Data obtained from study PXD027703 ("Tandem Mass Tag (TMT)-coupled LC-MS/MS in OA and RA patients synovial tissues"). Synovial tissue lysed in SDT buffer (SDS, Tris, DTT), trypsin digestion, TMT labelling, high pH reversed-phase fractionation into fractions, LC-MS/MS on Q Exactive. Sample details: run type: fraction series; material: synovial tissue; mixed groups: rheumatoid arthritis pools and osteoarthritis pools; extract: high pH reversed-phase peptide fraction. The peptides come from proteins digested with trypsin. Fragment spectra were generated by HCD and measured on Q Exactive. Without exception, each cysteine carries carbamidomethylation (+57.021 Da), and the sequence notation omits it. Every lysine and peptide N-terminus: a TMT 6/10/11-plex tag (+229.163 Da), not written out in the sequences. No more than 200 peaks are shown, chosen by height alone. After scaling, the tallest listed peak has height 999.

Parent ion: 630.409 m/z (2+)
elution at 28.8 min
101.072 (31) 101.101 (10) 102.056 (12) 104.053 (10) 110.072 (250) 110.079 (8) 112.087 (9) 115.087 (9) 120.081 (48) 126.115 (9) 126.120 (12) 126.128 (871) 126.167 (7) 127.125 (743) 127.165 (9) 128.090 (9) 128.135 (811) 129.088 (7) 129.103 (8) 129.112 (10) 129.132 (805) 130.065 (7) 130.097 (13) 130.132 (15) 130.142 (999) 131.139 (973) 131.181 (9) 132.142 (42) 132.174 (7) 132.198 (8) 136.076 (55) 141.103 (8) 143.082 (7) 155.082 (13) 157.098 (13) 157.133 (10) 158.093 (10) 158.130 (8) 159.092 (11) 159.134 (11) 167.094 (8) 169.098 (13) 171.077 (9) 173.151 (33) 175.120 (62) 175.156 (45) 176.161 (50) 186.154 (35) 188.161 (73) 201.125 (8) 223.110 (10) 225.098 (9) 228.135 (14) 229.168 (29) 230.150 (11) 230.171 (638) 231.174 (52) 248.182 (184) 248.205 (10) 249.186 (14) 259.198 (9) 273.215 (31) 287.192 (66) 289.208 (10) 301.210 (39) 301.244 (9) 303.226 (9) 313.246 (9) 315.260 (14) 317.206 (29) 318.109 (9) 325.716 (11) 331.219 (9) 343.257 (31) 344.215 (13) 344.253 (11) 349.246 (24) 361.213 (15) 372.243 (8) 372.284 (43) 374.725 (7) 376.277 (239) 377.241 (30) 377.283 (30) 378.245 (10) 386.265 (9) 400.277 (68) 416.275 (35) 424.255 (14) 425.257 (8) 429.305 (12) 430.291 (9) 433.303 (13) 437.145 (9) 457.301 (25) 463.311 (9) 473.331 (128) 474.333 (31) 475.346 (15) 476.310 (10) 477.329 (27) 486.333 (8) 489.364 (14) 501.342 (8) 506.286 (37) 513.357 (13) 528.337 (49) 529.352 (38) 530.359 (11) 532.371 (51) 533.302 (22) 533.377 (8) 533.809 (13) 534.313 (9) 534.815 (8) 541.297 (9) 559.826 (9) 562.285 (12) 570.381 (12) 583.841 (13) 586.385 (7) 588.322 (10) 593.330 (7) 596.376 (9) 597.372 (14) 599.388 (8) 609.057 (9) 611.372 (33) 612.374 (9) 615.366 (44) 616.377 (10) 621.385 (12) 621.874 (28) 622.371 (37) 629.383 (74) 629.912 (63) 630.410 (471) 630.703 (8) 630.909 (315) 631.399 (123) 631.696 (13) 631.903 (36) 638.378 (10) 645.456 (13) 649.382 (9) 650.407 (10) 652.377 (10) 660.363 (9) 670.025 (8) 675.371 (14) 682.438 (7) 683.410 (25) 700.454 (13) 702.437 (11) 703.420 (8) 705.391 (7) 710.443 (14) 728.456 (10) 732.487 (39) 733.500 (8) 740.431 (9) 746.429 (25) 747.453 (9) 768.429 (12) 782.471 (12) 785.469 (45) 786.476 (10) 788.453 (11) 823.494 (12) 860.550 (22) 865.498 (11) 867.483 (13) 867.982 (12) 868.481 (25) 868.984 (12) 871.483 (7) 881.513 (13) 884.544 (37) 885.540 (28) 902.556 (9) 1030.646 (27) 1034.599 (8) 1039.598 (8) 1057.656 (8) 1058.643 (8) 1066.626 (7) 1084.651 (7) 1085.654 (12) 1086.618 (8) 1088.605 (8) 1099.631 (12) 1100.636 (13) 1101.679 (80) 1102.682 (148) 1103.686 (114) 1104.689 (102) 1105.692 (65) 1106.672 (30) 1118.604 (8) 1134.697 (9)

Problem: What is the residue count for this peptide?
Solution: It has 8 residues.

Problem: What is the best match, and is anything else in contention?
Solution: GIQSLGVK (99%)

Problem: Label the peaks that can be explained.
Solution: 101.072 [Q immonium], 126.120 [tag reporter], 126.128 [tag reporter], 127.125 [tag reporter], 128.135 [tag reporter], 129.132 [tag reporter], 130.132 [tag reporter], 130.142 [tag reporter], 131.139 [tag reporter], 132.142 [tag reporter iso1], 230.171 [tag ion], 231.174 [tag ion iso1], 259.198 [a1], 287.192 [b1], 372.284 [a2], 376.277 [y1], 377.283 [y1 iso1], 400.277 [b2], 475.346 [y2], 528.337 [b3], 532.371 [y3], 533.377 [y3 iso1], 615.366 [b4], 630.410 [p²⁺], 630.909 [p²⁺ iso1], 645.456 [y4], 700.454 [a5], 710.443 [b5-H2O], 728.456 [b5], 732.487 [y5], 785.469 [b6], 786.476 [b6 iso1], 860.550 [y6], 884.544 [b7], 885.540 [b7 iso1]

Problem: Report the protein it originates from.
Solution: Protein mono-ADP-ribosyltransferase PARP4 (PARP4, Q9UKK3), residues 1611 to 1618.

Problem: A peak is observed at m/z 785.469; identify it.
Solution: mz=785.469; ion=b6; description=the first 6 residues (GIQSLG), charge 1+

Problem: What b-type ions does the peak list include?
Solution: b1, b2, b3, b4, b5, b6 and b7.